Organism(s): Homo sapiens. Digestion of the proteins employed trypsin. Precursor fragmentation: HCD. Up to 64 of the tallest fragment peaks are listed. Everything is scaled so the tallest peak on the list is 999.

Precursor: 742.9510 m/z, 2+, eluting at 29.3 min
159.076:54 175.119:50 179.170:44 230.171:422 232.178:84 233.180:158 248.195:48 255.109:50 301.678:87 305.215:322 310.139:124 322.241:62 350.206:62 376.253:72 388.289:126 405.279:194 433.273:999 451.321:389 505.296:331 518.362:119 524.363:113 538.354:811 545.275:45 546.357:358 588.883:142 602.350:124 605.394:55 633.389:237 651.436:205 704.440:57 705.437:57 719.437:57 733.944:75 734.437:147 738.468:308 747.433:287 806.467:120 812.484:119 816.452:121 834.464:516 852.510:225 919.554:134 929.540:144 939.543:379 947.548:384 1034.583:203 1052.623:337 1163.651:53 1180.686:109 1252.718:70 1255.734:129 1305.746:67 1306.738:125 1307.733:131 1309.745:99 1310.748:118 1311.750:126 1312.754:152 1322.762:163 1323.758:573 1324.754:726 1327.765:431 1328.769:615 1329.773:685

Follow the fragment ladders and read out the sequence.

The uncharged mass of the precursor at m/z 742.9510 (2+) is 1483.887 Da.

Reading the y ions from the C-terminus, with water plus a proton (19.018) as the start:
y1 451.321: +432.303 = K(+304.21)
y2 538.354: +87.033 = S
y3 651.436: +113.082 = L/I
y4 738.468: +87.032 = S
y5 852.510: +114.042 = N
y6 939.543: +87.033 = S
y7 1052.623: +113.080 = L/I
MH+ minus the last y ion: 432.27 = Q with the terminal +304.21

b series (read from the N-terminus; start 1.007, a proton):
b1 433.273: +432.266 = Q with the terminal +304.21
b2 546.357: +113.084 = L/I
b3 633.389: +87.032 = S
b4 747.433: +114.044 = N
b5 834.464: +87.031 = S
b6 947.548: +113.084 = L/I
b7 1034.583: +87.035 = S
Delta (MH+ - H2O - last b): 432.30 = K(+304.21)

[TMTpro]-QLSNSISK[TMTpro], calculated mass 1483.886 Da, is the peptide that was matched. The masses do not tell L from I, so that choice is not read from the ladders.

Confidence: 0.99
Peak assignments:
433.273	b1
538.354	y2
834.464	b5
451.321	y1
947.548	b6
939.543	y6
546.357	b2
1052.623	y7
305.215	whole tag
738.468	y4
747.433	b4
633.389	b3
852.510	y5
651.436	y3
1034.583	b7
405.279	a1
734.437	precursor-NH3++
929.540	b6-H2O
919.554	a6
816.452	b5-H2O
806.467	a5
518.362	a2
733.944	precursor-H2O++
719.437	a4
605.394	a3